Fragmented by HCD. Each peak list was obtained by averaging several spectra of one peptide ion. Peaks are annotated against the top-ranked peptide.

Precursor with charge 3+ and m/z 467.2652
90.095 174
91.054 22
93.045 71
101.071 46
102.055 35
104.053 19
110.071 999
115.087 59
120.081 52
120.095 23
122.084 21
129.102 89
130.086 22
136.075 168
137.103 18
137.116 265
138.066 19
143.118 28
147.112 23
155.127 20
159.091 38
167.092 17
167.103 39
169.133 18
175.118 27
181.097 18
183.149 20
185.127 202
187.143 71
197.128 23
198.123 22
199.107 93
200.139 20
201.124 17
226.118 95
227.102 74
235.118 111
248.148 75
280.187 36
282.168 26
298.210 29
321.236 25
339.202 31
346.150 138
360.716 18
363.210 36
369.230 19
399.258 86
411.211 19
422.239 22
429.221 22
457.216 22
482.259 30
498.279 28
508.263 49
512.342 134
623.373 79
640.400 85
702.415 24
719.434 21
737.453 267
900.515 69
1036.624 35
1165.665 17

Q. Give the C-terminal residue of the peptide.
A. It is arginine (R).

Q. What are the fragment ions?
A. 185.13: y1 +R[+10.0083], 298.21: y2 +I, 399.26: y3 +T, 512.34: y4 +L, 640.40: y5 +Q, 737.45: y6 +P, 369.23: y6 2+, 900.52: y7 +Y, 1036.62: y8 +K[+8.0142], 1165.67: y9 +E, 235.12: b2 +HP, 623.37: y5-NH3, 360.72: y6-NH3 2+, 346.15: b3-H2O, 482.26: b4-H2O, 198.12: PQ-CO internal, 199.11: PE-CO internal, 226.12: PQ internal, 227.10: PE internal, 339.20: PQL internal, 363.21: PEK[+8.0142] internal, 411.21: EK[+8.0142]Y-H2O internal, 429.22: EK[+8.0142]Y internal, 101.07: Imm-Q, 102.06: Imm-E, 110.07: Imm-H, 136.08: Imm-Y

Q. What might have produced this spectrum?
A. HPEK[+8.0142]YPQLTIR[+10.0083] (0.99)

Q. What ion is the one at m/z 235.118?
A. The ion b2 gives the peak at m/z 235.118; it corresponds to the first 2 residues (HP), charge 1+.

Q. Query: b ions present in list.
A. b2.

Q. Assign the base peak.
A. The ion observed at m/z 110.071 is Imm-H. It represents the immonium ion of histidine.

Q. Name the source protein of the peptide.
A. Autonomous glycyl radical cofactor (grcA, P68066), residues 89 to 99.